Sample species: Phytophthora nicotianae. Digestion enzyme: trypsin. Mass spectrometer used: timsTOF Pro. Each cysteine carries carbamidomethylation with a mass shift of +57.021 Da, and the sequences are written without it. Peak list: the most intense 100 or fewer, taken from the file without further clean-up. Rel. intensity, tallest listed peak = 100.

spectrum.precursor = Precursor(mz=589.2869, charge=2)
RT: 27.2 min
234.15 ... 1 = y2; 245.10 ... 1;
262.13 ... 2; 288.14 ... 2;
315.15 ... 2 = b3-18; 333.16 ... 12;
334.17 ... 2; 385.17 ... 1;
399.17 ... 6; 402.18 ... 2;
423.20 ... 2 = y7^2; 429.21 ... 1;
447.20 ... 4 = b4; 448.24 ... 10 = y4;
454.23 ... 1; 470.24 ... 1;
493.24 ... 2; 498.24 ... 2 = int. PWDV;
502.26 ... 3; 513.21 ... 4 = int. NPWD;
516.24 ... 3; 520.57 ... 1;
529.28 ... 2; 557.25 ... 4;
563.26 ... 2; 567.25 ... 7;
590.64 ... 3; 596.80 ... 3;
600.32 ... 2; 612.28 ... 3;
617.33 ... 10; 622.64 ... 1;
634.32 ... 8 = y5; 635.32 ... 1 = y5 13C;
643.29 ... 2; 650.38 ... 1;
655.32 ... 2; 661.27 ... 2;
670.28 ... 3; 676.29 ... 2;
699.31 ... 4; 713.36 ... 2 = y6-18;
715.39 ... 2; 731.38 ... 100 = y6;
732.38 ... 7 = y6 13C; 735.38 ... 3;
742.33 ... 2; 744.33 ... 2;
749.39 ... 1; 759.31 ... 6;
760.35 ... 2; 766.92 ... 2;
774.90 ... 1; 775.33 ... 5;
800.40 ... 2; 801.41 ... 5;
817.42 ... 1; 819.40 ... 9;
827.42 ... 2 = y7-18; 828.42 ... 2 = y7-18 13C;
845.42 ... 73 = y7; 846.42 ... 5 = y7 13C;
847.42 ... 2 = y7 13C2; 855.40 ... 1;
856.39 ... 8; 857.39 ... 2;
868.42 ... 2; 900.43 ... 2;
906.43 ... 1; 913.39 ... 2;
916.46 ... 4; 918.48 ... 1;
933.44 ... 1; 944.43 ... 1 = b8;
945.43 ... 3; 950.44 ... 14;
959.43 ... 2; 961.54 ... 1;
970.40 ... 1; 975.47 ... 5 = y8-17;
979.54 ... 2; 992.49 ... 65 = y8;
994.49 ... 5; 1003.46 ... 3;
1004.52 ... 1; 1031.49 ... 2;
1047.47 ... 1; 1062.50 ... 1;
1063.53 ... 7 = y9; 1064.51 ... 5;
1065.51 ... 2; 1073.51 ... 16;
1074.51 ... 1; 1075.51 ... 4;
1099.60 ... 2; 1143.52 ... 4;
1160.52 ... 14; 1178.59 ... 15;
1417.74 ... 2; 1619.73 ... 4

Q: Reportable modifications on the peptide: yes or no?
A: Negative.

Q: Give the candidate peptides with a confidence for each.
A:
#1 NAFNPWDVSK (99%)

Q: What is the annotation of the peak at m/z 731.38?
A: m/z 731.38 is labelled y6, which refers to the last 6 residues (PWDVSK), charge 1+.

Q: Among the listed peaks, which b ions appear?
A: b4 and b8.

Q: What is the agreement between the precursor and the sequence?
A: Theory gives m/z 589.2855; the error is then +2.4 ppm.

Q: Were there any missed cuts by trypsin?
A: There are none.